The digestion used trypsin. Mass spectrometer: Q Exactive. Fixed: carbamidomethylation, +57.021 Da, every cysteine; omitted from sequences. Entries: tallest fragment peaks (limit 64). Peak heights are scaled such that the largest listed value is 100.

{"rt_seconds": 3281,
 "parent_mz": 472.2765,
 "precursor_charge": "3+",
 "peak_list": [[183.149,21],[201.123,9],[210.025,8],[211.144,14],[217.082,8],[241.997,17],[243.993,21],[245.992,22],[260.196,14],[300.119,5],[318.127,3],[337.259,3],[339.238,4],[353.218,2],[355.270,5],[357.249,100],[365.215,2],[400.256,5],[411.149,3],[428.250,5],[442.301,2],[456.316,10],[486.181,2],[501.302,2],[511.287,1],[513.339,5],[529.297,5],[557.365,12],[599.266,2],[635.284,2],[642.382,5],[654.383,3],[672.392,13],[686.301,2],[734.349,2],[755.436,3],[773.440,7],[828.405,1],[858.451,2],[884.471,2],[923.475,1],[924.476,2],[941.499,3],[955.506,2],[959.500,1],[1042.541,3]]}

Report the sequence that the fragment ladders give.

Precursor (3+) at m/z 472.2765: neutral mass 1413.808 Da.

y ions read from the C-terminal end; the starting point is water plus a proton (19.018):
y2 260.196: +241.178 = tentatively K + L/I, order unknown
y3 357.249: +97.053 = P
y4 456.316: +99.067 = V
y5 557.365: +101.049 = T
y6 672.392: +115.027 = D
y7 773.440: +101.048 = T
Step from the final y ion to the whole peptide (MH+): 641.37 = a gap (residues unknown)

From a start of one proton (1.007), the b ions read from the N-terminal end:
b 355.270: +354.263 = a gap (residues unknown)
b 442.301: +87.031 = S
b 513.339: +71.038 = A
b 642.382: +129.043 = E
b 858.451: +216.069 = tentatively D + T, or E + S, order unknown
b 959.500: +101.049 = T

Reading, N- to C-terminus: {354.263}SAETDTVP{241.178} (unresolved stretches are given as masses).

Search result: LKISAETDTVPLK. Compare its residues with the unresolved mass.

The gap of 354.263 is LKI, calculated 354.263.
The gap of 241.178 is LK, calculated 241.179.
Calculated mass 1413.808 Da; observed 1413.808 Da.

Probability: 99%
Ions assigned: 357.249 y(3); 183.149 internal PL-CO; 260.196 y(2); 211.144 internal PL; 672.392 y(6); 557.365 y(5); 456.316 y(4); 201.123 internal IS; 217.082 internal TD; 773.440 y(7); 642.382 b(6); 400.256 internal KISA; 513.339 b(5); 355.270 b(3); 300.119 internal TDT-H2O; 339.238 y(3)-H2O; 1042.541 y(10)-H2O; 941.499 b(9)-H2O; 318.127 internal TDT; 337.259 b(3)-H2O; 654.383 y(6)-H2O; 442.301 b(4); 884.471 y(8)-H2O; 955.506 y(9)-H2O; 858.451 b(8); 959.500 b(9)